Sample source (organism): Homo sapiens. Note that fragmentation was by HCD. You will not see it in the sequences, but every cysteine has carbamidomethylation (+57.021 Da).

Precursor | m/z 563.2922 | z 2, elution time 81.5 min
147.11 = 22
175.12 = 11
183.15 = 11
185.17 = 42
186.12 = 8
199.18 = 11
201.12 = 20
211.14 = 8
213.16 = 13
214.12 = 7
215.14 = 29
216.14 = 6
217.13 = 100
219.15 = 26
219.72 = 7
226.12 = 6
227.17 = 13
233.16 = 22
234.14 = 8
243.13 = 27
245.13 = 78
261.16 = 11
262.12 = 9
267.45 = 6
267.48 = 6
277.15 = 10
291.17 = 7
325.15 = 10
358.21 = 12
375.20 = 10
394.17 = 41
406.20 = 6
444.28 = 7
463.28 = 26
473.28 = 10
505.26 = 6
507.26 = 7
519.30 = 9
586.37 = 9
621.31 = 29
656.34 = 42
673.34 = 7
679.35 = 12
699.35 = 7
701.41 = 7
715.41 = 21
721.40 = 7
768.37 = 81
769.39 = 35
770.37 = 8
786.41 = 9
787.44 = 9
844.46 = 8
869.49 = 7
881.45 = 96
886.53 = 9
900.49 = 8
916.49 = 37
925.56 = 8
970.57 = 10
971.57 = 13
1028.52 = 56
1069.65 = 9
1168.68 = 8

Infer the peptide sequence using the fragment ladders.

The precursor is at m/z 563.2922, its charge is 2+, and its neutral mass is 1124.570 Da.

y ions, from the C-terminus, starting at water plus a proton (19.018):
y1 147.11: +128.09 = K
y2 234.14: +87.03 = S
y3 394.17: +160.03 = C(+57.02)
y4 507.26: +113.09 = L/I
y6 768.37: +261.11 = a gap that may be F + N (this step gives no order)
y7 881.45: +113.08 = L/I
y8 1028.52: +147.07 = F
Whole peptide (MH+) minus the last y ion: 97.06 = P

The b-ion series, read from the N-terminus, with a start of 1.007 (one proton):
b2 245.13: +244.12 = a gap that may be F + P, or L/I + M (this step gives no order)
b3 358.21: +113.08 = L/I

So far the sequence reads PFL[261.11 Da]LCSK, with masses in place of the unread parts. Mass does not tell L from I, so L stands for either.

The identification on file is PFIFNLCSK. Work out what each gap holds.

Gap 261.11 -> FN (261.111)
The whole peptide comes to 1124.569 Da, against 1124.570 measured.

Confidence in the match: 99%
Marked peaks:
147.11 y1
234.14 y2
394.17 y3
507.26 y4
768.37 y6
881.45 y7
1028.52 y8
245.13 b2
358.21 b3
217.13 a2
233.16 FI-CO internal
261.16 FI internal
262.12 FN internal
375.20 IFN internal